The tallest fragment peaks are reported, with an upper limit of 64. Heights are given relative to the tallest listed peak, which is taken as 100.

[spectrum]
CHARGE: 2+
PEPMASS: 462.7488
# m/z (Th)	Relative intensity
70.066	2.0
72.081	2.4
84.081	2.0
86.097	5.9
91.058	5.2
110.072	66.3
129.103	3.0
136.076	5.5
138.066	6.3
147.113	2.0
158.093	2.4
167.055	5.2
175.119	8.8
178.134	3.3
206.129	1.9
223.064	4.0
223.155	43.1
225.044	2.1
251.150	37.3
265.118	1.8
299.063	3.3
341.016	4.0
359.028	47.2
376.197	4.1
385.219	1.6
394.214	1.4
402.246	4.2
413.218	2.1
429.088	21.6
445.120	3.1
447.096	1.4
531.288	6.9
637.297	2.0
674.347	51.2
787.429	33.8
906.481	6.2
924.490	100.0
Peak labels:
y1 +R	175.12
y3 +NL	402.25
y4 +E	531.29
y5 +E(me)	674.35
y6 +L	787.43
b2 +HL	251.15
b5 +E(me)EN	637.30
y1-NH3	158.09
y3-NH3	385.22
b3-H2O	376.20
a2	223.16
precursor	924.49
imm L/I	86.10
imm H	110.07
ID: HLE(me)ENLR
Confidence: very likely
Lower-ranked matches: none close
Molecular formula: C39H65N13O13; Precursor mass error: +0.6 ppm; Backbone bonds with an ion: 6 of 6; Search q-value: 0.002; Neutral mass: 923.483 Da; Order not fixed by the main ion series: none

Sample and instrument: This one is from Arabidopsis thaliana. The sample: strain: Col-0; material: root; treatment: biotin 150 µM, 1 h; extract: streptavidin pull-down of biotinylated proteins. Digested with trypsin. Measured on Q Exactive HF. Multiply charged fragments may be listed at their singly charged m/z, since the data were charge-deconvoluted.